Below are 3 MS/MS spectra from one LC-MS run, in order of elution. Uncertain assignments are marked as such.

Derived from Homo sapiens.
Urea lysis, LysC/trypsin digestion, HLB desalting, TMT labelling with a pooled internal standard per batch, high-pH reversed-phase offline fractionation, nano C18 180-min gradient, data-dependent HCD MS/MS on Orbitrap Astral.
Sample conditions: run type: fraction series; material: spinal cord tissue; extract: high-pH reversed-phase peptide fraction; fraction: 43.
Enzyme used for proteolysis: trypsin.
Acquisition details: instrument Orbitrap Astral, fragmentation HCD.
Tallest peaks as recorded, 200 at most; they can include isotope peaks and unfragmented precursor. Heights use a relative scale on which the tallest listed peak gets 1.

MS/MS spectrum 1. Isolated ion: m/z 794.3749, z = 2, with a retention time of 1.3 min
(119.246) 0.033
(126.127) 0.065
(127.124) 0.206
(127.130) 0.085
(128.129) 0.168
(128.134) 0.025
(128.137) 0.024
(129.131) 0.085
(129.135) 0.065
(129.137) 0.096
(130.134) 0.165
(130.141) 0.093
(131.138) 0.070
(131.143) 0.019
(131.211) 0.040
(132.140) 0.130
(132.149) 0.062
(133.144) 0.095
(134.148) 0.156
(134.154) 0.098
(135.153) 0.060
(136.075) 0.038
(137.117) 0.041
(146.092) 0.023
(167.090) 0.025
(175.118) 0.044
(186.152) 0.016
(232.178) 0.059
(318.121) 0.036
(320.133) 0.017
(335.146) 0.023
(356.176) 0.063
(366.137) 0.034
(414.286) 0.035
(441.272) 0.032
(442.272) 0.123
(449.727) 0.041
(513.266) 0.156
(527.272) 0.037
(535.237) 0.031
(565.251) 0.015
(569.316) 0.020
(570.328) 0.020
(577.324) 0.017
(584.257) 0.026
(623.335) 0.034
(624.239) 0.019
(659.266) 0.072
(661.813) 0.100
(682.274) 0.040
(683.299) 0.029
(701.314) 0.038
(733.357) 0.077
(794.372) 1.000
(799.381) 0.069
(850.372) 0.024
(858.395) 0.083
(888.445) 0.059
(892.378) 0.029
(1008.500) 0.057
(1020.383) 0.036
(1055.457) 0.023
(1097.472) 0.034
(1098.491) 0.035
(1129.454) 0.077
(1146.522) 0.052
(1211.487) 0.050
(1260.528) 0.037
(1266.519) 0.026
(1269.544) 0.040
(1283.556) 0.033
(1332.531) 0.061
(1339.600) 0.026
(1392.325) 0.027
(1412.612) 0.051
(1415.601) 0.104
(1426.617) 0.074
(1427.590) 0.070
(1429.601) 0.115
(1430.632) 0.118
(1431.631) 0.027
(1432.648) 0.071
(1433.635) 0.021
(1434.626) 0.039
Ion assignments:
126.13 → reporter ion
127.12 → reporter ion
127.13 → reporter ion
128.13 → reporter ion
128.13 → reporter ion
128.14 → reporter ion
129.13 → reporter ion
129.14 → reporter ion
129.14 → reporter ion
130.13 → reporter ion
130.14 → reporter ion
131.14 → reporter ion
131.14 → reporter ion
132.14 → reporter ion
132.15 → reporter ion
133.14 → reporter ion
134.15 → reporter ion
134.15 → reporter ion
135.15 → reporter ion
175.12 → y1
318.12 → y2-NH3
335.15 → y2
414.29 → a1
442.27 → b1
449.73 → b5-H2O²⁺
527.27 → b6²⁺
535.24 → y4
570.33 → b2
794.37 → precursor²⁺
799.38 → b4-H2O
858.40 → y7
1129.45 → y9-NH3
Hits:
1. (+304.21)-HQC(+57.02)SVHAEC(+57.02)R (confident, 98%)
PTMs: a TMTpro tag on the N-terminus, carbamidomethylation on C3 and carbamidomethylation on C9
Precursor error: -0.9 ppm
Share of listed intensity explained: 58%
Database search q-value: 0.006
Residues whose order the peaks leave open: S4-H6, A7-E8

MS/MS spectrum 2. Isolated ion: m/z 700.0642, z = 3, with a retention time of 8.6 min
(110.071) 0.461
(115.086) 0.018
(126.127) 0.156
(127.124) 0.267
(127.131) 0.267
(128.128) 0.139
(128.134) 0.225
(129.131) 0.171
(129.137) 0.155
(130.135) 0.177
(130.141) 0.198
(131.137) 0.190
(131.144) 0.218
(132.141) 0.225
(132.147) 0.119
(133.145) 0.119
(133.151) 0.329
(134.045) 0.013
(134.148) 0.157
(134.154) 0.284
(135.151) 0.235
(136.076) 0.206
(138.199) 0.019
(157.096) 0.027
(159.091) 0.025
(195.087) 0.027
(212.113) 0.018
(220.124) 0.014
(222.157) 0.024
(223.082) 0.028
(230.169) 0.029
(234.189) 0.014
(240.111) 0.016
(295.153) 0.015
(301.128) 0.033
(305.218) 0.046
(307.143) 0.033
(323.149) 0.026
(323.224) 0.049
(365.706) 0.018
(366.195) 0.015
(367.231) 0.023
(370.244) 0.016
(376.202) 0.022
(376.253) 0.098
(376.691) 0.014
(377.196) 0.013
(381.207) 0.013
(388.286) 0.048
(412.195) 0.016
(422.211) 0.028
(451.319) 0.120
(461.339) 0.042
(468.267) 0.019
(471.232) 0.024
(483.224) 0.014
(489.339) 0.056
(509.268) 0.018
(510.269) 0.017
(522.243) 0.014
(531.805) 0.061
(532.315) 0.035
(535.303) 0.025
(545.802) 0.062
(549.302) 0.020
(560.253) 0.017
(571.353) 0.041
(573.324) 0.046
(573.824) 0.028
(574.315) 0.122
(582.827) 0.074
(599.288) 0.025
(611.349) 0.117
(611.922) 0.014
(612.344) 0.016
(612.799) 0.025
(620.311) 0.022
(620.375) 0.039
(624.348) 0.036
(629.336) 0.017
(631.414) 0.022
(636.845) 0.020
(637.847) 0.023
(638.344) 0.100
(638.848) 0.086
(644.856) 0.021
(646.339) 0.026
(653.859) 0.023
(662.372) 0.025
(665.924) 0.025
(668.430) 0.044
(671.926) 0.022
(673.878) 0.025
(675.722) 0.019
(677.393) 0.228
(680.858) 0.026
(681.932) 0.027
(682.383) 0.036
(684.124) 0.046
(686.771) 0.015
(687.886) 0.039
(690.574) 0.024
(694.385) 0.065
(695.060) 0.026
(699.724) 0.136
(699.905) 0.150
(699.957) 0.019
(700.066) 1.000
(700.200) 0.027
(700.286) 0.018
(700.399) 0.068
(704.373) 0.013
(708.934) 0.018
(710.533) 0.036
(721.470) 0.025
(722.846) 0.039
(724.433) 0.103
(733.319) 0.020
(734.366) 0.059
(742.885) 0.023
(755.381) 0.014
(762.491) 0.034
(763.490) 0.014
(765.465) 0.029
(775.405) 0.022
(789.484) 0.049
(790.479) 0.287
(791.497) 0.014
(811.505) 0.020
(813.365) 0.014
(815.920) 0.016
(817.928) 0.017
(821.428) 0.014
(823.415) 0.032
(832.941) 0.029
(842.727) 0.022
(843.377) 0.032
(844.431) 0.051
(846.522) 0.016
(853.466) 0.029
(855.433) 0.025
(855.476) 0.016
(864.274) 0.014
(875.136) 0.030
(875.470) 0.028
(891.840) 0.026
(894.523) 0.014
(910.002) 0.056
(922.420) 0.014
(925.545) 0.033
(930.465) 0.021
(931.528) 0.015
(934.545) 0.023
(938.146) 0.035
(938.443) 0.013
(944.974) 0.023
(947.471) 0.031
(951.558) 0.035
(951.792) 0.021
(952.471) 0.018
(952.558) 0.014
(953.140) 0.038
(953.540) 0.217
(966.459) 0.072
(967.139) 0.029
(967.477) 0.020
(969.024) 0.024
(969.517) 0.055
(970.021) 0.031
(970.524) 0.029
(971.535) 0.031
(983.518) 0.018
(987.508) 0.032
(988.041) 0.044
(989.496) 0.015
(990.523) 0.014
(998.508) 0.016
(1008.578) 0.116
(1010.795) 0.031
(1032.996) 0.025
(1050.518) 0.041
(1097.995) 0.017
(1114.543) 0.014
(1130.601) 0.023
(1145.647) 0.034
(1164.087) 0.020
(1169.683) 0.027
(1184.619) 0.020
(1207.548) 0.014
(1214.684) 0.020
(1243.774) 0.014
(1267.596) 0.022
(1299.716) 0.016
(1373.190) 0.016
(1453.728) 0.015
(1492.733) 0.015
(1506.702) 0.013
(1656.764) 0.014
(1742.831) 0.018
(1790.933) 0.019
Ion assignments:
110.07 → immonium H
126.13 → reporter ion
127.12 → reporter ion
127.13 → reporter ion
128.13 → reporter ion
128.13 → reporter ion
129.13 → reporter ion
129.14 → reporter ion
130.14 → reporter ion
130.14 → reporter ion
131.14 → reporter ion
131.14 → reporter ion
132.14 → reporter ion
132.15 → reporter ion
133.15 → reporter ion
133.15 → reporter ion
134.15 → reporter ion
134.15 → reporter ion
135.15 → reporter ion
136.08 → immonium Y
195.09 → int(HG)
301.13 → int(YH)
376.25 → b1
422.21 → int(HGQV)
451.32 → y1
461.34 → a2
471.23 → int(GLYH)
489.34 → b2
545.80 → b7²⁺
573.32 → y7²⁺
573.82 → y7²⁺ 13C
574.32 → b8²⁺
611.35 → y2
620.38 → b3
629.34 → b9-H2O²⁺
638.34 → b9²⁺
638.85 → b9²⁺ 13C
646.34 → y8-NH3²⁺
677.39 → b4
687.89 → b10²⁺
694.39 → precursor-NH3³⁺
700.07 → precursor³⁺
700.40 → precursor³⁺ 13C
724.43 → y3
790.48 → b5
815.92 → b12-NH3²⁺
853.47 → y12-NH3²⁺
925.55 → a6
951.56 → y5
952.56 → y5 13C
953.54 → b6
1008.58 → y6
1145.65 → y7
Hits:
1. (+304.21)-ALMGLYHGQVLC(+57.02)K(+304.21) (confident, 99%)
PTMs: a TMTpro tag on the N-terminus, carbamidomethylation on C12 and a TMTpro tag on K13
Precursor error: -0.8 ppm
Share of listed intensity explained: 66%
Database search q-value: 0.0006
Residues whose order the peaks leave open: none

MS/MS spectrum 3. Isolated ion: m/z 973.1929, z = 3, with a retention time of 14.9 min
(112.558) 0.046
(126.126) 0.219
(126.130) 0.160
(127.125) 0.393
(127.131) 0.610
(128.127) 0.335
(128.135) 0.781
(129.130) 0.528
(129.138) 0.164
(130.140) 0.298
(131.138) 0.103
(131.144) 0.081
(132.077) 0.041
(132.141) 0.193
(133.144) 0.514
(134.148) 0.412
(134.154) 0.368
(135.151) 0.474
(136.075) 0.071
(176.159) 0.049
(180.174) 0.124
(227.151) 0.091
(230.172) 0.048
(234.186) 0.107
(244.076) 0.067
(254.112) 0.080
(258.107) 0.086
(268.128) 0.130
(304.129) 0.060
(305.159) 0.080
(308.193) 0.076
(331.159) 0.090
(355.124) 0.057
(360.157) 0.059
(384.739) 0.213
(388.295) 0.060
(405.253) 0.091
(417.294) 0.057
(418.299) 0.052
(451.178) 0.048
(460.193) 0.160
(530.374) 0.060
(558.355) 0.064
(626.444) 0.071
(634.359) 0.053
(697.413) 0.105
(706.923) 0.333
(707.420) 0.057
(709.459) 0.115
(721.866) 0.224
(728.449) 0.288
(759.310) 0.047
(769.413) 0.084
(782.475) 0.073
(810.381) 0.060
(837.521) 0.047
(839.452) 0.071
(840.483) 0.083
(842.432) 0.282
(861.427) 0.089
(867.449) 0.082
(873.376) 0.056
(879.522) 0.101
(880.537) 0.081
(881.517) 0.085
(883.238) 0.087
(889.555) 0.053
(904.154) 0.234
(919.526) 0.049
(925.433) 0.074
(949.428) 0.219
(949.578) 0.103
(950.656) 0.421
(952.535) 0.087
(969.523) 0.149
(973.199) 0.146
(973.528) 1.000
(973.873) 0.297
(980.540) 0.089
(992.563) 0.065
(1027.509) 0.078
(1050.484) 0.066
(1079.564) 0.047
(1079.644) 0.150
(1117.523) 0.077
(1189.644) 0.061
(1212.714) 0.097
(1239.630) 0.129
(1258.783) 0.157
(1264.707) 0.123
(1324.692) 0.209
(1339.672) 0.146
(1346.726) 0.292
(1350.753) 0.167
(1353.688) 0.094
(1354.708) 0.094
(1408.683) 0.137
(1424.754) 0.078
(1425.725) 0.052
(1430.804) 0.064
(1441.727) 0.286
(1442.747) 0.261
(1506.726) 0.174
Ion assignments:
126.13 → reporter ion
126.13 → reporter ion
127.13 → reporter ion
127.13 → reporter ion
128.13 → reporter ion
128.14 → reporter ion
129.13 → reporter ion
129.14 → reporter ion
130.14 → reporter ion
131.14 → reporter ion
131.14 → reporter ion
132.14 → reporter ion
133.14 → reporter ion
134.15 → reporter ion
134.15 → reporter ion
135.15 → reporter ion
136.08 → immonium Y
305.16 → y2-NH3
706.92 → b7²⁺
707.42 → b7²⁺ 13C
867.45 → b5
873.38 → y6
969.52 → y13²⁺
973.20 → precursor³⁺
980.54 → b6
1079.64 → b14²⁺
1408.68 → y11
1441.73 → y12-CH4SO
Hits:
1. (+304.21)-LDGNYLK(+304.21)PPIPLDLMM(+15.99)C(+57.02)FR (tentative, 45%)
2. (+304.21)-LDGNYLK(+304.21)PPIPLDLM(+15.99)MC(+57.02)FR (tentative, 45%)